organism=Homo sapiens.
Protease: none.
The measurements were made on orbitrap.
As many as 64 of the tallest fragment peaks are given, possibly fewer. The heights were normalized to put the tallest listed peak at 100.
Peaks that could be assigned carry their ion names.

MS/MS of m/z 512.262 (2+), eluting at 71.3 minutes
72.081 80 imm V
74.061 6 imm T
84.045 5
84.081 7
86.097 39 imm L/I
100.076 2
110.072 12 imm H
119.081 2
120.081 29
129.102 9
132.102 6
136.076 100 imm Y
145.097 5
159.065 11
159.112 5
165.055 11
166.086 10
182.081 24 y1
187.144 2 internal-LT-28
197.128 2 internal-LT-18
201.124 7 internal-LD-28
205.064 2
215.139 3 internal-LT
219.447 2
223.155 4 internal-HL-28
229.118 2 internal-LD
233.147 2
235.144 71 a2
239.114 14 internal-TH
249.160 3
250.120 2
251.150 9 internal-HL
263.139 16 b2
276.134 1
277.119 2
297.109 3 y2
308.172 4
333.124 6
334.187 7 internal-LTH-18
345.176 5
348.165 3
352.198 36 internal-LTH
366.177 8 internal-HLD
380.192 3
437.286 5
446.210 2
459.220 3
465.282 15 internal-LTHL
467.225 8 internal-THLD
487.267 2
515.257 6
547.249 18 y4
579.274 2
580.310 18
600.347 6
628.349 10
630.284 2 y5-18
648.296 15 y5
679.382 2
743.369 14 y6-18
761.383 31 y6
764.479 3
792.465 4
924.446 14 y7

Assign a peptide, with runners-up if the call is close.
VYLTHLDY (99%)

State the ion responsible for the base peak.
mz=136.076; ion=imm Y; description=the immonium ion of tyrosine

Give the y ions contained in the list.
y1, y2, y4, y5, y6 and y7.

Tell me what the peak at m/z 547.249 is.
The ion at m/z 547.249 is y4, corresponding to the last 4 residues (HLDY), charge 1+.